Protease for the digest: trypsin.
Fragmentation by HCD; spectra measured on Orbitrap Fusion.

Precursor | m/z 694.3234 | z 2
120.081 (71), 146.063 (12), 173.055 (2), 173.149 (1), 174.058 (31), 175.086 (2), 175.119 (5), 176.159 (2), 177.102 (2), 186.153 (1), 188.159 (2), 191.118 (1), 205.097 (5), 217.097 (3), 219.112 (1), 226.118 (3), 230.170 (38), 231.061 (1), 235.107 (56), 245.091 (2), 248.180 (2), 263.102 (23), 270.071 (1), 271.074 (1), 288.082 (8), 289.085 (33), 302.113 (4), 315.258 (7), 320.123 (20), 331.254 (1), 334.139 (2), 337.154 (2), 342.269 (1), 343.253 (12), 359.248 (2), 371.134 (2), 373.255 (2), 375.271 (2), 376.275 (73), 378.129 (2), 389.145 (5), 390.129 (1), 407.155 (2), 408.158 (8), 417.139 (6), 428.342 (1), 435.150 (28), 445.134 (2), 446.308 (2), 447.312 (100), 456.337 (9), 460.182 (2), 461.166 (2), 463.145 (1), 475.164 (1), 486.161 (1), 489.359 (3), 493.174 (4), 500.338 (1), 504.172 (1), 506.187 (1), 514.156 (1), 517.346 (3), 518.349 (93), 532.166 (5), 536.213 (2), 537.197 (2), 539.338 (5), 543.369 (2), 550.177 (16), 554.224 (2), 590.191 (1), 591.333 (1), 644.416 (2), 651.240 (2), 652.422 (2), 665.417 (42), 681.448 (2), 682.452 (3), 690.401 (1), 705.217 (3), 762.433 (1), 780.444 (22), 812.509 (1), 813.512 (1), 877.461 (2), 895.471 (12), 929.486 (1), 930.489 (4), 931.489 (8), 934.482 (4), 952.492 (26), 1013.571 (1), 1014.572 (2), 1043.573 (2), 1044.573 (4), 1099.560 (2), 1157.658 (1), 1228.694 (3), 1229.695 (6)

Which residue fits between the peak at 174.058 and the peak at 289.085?
A difference of 115.027 is observed; it matches aspartate (D), residue mass 115.027.

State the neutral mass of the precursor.
Applying (m/z − 1.00728) × 2 yields 1386.632 Da.

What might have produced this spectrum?
(+42.01)-MDFGDDFAAK(+229.16) (almost certain)

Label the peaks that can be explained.
120.081 (F immonium) | 146.063 (a1) | 173.055 (int. GD) | 174.058 (b1) | 177.102 (int. FG-CO) | 191.118 (int. FA-CO) | 205.097 (int. FG) | 219.112 (int. FA) | 230.170 (cleaved tag) | 231.061 (int. DD) | 235.107 (int. DF-CO) | 263.102 (int. DF) | 271.074 (b2-H2O) | 288.082 (int. GDD) | 289.085 (b2) | 320.123 (int. DFG) | 334.139 (int. DFA) | 359.248 (y1-NH3) | 376.275 (y1) | 378.129 (int. DDF) | 408.158 (a3) | 435.150 (int. DFGD) | 447.312 (y2) | 475.164 (b4-H2O) | 493.174 (b4) | 500.338 (y3-H2O) | 518.349 (y3) | 590.191 (b5-H2O) | 665.417 (y4) | 705.217 (b6-H2O) | 762.433 (y5-H2O) | 780.444 (y5) | 877.461 (y6-H2O) | 895.471 (y6) | 934.482 (y7-H2O) | 952.492 (y7) | 1099.560 (y8)

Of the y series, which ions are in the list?
y1, y2, y3, y4, y5, y6, y7 and y8.

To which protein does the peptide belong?
Clathrin light chain (Clc, Q9VWA1), residues 1 to 10.

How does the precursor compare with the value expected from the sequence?
The calculated value is m/z 694.3237, and the resulting error is -0.4 ppm.

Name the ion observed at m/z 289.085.
Assignment for m/z 289.085: b2, i.e. the first 2 residues (MD), charge 1+.